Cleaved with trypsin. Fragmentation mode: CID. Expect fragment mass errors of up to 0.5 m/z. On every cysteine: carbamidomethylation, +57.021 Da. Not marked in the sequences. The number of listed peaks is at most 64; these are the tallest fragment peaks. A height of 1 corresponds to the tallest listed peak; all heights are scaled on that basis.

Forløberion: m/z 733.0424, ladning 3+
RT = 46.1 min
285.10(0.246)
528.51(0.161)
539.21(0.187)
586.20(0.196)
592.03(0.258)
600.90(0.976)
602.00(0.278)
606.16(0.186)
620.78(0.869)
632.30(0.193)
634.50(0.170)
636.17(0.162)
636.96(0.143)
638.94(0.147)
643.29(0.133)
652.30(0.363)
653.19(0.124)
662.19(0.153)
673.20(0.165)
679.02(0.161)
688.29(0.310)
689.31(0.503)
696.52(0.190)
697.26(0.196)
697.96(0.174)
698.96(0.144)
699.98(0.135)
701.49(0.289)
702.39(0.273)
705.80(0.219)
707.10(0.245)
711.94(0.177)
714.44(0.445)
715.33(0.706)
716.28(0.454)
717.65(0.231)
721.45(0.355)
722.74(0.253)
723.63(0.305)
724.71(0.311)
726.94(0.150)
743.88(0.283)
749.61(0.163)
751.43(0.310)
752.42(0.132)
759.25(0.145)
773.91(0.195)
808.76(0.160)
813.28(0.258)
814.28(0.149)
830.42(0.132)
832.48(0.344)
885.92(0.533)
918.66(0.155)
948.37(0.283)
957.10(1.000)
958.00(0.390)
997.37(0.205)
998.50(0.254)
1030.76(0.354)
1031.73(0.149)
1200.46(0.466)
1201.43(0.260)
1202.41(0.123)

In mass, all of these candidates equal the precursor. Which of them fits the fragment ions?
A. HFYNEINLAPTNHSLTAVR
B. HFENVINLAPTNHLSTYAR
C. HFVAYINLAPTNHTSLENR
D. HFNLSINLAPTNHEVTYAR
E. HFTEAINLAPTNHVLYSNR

Answer: E

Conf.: 99%
Explained peaks:
| m/z | ion |
|---|---|
| 285.10 | b2 |
| 539.21 | y4 |
| 586.20 | b5 |
| 600.90 | y10^2+ |
| 636.17 | y11^2+ |
| 652.30 | y5 |
| 653.19 | y5 isotope |
| 723.63 | b13^2+ |
| 751.43 | y6 |
| 752.42 | y6 isotope |
| 813.28 | b7 |
| 814.28 | b7 isotope |
| 830.42 | b15^2+ |
| 957.10 | y17^2+ |
| 997.37 | b9 |
| 1030.76 | y18^2+ |
| 1200.46 | y10 |
| 1201.43 | y10 isotope |